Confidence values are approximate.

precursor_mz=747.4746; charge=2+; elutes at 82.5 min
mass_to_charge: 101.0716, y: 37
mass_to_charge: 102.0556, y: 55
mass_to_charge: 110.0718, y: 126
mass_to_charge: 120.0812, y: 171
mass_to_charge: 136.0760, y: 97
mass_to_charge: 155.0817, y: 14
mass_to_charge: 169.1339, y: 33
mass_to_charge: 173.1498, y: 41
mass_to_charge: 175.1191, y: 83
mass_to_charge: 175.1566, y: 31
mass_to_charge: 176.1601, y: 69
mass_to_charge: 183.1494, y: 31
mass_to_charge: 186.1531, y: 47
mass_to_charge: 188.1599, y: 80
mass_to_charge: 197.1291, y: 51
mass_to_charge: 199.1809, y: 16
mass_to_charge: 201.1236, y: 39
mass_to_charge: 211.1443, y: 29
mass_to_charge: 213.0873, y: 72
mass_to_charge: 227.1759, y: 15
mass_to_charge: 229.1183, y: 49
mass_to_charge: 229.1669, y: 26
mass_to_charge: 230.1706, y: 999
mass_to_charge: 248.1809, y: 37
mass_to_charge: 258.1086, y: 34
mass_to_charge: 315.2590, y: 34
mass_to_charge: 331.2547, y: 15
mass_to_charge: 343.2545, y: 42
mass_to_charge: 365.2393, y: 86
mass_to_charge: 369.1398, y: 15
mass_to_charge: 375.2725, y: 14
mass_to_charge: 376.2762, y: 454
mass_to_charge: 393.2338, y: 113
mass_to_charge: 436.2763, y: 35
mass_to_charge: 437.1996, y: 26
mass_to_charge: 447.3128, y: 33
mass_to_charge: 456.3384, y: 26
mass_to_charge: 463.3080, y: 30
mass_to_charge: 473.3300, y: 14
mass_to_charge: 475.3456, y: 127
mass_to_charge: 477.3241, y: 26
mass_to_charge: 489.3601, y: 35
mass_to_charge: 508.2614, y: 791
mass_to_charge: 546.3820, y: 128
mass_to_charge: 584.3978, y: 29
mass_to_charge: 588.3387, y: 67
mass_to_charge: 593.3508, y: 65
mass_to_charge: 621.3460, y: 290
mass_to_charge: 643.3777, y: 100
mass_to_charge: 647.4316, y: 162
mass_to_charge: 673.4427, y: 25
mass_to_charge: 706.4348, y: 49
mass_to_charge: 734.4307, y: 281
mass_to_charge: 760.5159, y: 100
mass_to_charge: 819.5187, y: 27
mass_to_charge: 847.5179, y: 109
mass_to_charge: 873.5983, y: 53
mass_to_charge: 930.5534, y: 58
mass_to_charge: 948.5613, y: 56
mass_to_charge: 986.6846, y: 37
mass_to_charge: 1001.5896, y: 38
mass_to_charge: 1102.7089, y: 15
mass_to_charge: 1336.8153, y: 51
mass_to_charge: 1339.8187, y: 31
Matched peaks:
376.2762,y1+
475.3456,y2+
546.3820,y3+
647.4316,y4+
760.5159,y5+
873.5983,y6+
986.6846,y7+
393.2338,b1+
508.2614,b2+
621.3460,b3+
734.4307,b4+
847.5179,b5+
948.5613,b6+
930.5534,b6-H2O+
1001.5896,b7-H2O+
365.2393,a1+
593.3508,a3+
706.4348,a4+
819.5187,a5+
199.1809,IL-CO internal
201.1236,DI-CO internal
227.1759,IL internal
229.1183,DI internal
136.0760,imm. Y
230.1706,cleaved tag
Assignment: (tmt)-YDILLTAVK(tmt) (prob. 99%)
Modified residues: a TMT 6/10/11-plex tag on the N-terminus and a TMT 6/10/11-plex tag on K9
Molecular formula: C65[13C]8H122N12[15N]2O18
Calculated monoisotopic mass: 1492.9271 Da
Explained intensity: 71%
Backbone bonds with an ion: 8 of 8
Protein: Methionine aminopeptidase 2 (Metap2, O08663)
Residues the ladder does not order: none

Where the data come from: This sample is of Mus musculus origin. Recorded for this sample: material: skeletal muscle. Enzyme used for proteolysis: trypsin. Mass spectrometer: Q Exactive HF.